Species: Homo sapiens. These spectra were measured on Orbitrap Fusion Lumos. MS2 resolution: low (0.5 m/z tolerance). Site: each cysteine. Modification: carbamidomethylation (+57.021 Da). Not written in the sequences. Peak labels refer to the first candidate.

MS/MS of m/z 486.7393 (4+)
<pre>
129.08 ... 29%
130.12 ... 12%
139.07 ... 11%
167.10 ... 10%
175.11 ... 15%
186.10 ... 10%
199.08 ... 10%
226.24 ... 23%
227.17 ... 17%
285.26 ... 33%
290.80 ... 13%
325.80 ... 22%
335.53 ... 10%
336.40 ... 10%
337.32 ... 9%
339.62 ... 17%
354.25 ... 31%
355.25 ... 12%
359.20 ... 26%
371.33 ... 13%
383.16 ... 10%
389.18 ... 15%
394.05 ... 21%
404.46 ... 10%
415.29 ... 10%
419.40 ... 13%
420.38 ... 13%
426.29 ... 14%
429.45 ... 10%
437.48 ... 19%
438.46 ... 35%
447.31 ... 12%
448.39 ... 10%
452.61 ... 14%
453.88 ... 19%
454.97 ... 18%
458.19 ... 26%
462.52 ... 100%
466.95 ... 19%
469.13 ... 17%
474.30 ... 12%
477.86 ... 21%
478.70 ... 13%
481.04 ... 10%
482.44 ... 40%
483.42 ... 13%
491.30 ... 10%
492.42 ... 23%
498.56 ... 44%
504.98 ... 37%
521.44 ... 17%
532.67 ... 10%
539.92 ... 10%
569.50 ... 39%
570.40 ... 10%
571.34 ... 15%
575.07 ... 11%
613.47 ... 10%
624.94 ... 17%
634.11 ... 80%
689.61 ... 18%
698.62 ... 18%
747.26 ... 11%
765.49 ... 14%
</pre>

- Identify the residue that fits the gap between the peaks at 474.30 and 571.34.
  The two peaks differ by 97.04; this matches proline (P), residue mass 97.05.

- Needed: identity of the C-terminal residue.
  Arginine, written R.

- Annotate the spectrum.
  a1 = 129.08, y1 = 175.11, b2 = 285.26, b5-H3PO4++ = 290.80, b3-H3PO4 = 354.25, y3 = 359.20, prec-H3PO4++++ = 462.52, y4 = 474.30, prec-H2O++++ = 482.44, y13+++ = 498.56, y9++ = 504.98, y10++ = 569.50, y5 = 571.34, y11++ = 634.11, y12++ = 698.62, y7 = 765.49

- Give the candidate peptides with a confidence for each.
  RKS[+79.9663]PEEESRPPPDLAR - 99%

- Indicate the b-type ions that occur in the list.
  b2.

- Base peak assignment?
  Assignment for m/z 462.52: prec-H3PO4++++, i.e. the whole peptide after loss of phosphoric acid.